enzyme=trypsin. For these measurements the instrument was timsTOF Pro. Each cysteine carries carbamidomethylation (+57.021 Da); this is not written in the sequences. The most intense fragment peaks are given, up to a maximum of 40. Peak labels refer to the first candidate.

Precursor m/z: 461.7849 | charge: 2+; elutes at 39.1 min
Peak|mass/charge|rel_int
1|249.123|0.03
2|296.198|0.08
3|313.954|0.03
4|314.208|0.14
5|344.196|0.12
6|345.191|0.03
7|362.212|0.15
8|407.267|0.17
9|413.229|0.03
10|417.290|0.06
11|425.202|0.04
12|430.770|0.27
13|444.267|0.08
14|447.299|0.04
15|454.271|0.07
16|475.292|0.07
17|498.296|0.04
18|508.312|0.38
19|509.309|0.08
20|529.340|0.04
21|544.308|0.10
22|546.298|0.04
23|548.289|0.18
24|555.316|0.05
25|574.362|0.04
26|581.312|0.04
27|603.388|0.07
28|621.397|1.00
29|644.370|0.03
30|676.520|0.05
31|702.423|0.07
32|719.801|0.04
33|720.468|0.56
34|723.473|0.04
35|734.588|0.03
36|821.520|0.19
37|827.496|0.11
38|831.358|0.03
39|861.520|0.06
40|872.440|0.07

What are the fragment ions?
y3 +FIK (407.267), y4 +T (508.312), y5 +L (621.397), y6 +V (720.468), y7 +T (821.520), y5-H2O (603.388), b5-H2O (498.296), int. TF (249.123), int. TVL-H2O (296.198), int. TVL (314.208), int. LTFI (475.292)

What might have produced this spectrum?
TTVLTFIK
Est. probability: 0.99

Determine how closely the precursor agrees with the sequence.
Referenced to the computed m/z of 461.7840, the error is +1.9 ppm.

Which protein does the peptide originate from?
RagB/SusD domain protein (Fjoh_4672, A5FAV5), residues 347 to 354.